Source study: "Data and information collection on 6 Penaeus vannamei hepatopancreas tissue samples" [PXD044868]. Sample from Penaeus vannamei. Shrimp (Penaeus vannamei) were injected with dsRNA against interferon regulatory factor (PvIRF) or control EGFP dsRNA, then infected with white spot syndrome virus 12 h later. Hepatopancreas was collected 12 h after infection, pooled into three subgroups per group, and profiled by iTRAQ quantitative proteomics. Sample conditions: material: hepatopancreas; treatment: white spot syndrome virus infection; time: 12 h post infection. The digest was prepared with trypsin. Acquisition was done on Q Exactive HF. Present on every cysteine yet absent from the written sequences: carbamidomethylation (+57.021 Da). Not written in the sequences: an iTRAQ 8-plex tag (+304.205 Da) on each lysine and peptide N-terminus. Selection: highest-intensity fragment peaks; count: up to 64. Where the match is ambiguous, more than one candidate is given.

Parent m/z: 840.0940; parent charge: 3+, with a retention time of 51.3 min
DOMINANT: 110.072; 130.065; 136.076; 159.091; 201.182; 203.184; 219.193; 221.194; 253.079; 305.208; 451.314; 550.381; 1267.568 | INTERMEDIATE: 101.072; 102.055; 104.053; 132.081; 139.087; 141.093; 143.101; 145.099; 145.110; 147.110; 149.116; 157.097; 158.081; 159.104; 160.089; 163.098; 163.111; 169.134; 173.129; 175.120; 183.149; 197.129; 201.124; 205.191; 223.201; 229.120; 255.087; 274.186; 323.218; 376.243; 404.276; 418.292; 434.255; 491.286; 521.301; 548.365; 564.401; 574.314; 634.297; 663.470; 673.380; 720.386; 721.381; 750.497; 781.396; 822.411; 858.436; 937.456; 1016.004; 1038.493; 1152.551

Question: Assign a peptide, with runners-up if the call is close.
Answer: WTESETNDWSDLSLVK, very high, 99%

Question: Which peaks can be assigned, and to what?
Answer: 102.055 (imm E) | 159.091 (imm W) | 305.208 (cleaved tag) | 451.314 (y1) | 491.286 (b1) | 550.381 (y2) | 663.470 (y3) | 721.381 (b3) | 750.497 (y4) | 937.456 (b5) | 1038.493 (b6) | 1152.551 (b7) | 1267.568 (b8)